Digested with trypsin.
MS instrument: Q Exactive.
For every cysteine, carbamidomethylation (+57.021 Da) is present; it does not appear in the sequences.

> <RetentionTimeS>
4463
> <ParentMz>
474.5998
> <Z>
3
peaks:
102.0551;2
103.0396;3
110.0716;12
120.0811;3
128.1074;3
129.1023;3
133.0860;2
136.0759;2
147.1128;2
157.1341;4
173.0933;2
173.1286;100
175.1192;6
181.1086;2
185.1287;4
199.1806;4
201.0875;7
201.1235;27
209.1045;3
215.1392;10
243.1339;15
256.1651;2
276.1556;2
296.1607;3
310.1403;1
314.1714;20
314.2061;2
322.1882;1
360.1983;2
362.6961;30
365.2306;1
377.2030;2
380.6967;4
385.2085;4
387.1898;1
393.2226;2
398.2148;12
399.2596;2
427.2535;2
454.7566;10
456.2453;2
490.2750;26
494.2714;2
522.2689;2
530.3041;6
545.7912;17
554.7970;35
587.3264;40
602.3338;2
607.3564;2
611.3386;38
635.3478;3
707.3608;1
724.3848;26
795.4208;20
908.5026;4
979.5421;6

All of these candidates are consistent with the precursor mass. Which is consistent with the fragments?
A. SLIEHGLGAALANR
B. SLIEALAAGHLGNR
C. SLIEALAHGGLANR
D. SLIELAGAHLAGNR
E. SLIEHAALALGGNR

The answer is SLIEALAHGGLANR, option C.

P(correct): 99%
Peak identities:
y1 175.12
y3 360.20
y5 530.30
y6 587.33
y7 724.38
y7²⁺ 362.70
y8 795.42
y8²⁺ 398.21
y9 908.50
y9²⁺ 454.76
y10 979.54
y10²⁺ 490.28
y11²⁺ 554.80
y12²⁺ 611.34
b2 201.12
b3 314.21
y7-NH3 707.36
y11-H2O²⁺ 545.79
y12-H2O²⁺ 602.33
a2 173.13
int AL-CO 157.13
int EA-CO 173.09
int AH-CO 181.11
int AL 185.13
int EA 201.09
int AH 209.10
int IE-CO 215.14
int IE 243.13
int ALA 256.17
int IEA-H2O 296.16
int IEA 314.17
int LAH 322.19
int EALA 385.21
int ALAH 393.22
int LIEA 427.25
immonium E 102.06
immonium H 110.07